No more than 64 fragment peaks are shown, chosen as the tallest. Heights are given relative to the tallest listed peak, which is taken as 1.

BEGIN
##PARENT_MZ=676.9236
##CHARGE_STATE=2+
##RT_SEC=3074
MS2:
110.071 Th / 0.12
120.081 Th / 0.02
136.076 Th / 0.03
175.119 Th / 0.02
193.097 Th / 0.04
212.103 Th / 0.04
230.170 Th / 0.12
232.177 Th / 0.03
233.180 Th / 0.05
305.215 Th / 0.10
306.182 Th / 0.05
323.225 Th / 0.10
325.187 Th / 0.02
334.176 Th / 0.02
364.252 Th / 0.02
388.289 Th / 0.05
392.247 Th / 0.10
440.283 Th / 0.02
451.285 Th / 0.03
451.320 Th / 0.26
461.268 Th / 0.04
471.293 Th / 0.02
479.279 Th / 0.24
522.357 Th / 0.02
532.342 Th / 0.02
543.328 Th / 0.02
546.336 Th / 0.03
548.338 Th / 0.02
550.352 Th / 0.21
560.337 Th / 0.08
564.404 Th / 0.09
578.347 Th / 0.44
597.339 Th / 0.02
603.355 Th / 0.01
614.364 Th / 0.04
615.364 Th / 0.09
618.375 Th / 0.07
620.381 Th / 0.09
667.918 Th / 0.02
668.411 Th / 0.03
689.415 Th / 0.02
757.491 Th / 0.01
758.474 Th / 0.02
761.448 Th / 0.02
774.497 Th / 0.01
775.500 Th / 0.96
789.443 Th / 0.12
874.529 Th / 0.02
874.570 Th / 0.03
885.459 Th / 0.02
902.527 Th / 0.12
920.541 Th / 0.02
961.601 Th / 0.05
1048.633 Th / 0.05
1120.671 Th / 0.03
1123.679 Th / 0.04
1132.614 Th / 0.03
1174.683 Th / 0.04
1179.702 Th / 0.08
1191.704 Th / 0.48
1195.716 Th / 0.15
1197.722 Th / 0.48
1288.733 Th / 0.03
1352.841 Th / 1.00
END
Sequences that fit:
1. (tmtpro)-SSVPNIK(tmtpro)	50%
2. (tmtpro)-SSVPNLK(tmtpro)	50%
These differ only by I and L, which have the same mass.
Precursor neutral mass: 1351.833 Da
Interpreted peaks for the first candidate:
- 212.103: int PN
- 305.215: tag ion
- 325.187: int PNI
- 364.252: a1
- 392.247: b1
- 451.285: a2
- 451.320: y1
- 461.268: b2-H2O
- 479.279: b2
- 550.352: a3
- 560.337: b3-H2O
- 564.404: y2
- 578.347: b3
- 667.918: precursor-H2O^2
- 668.411: precursor-NH3^2
- 757.491: y4-H2O
- 758.474: y4-NH3
- 761.448: a5
- 775.500: y4
- 789.443: b5
- 874.529: a6
- 874.570: y5
- 902.527: b6
- 961.601: y6
- 1352.841: precursor

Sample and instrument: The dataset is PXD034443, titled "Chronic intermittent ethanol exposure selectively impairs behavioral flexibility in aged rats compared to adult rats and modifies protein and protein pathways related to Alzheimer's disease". The origin of the sample is Rattus norvegicus. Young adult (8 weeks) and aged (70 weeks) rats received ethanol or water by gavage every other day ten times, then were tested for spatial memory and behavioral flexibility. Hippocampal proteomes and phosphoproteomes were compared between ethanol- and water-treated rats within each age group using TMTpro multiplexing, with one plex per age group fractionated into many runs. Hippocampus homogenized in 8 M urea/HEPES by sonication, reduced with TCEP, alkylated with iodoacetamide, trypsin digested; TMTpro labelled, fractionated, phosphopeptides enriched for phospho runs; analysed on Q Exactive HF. The sample: material: hippocampus; time: young adult (8 weeks old at start); tmt mix: ethanol gavage and water gavage rats; fraction: 10. The proteins had been digested by trypsin. Run on Q Exactive HF.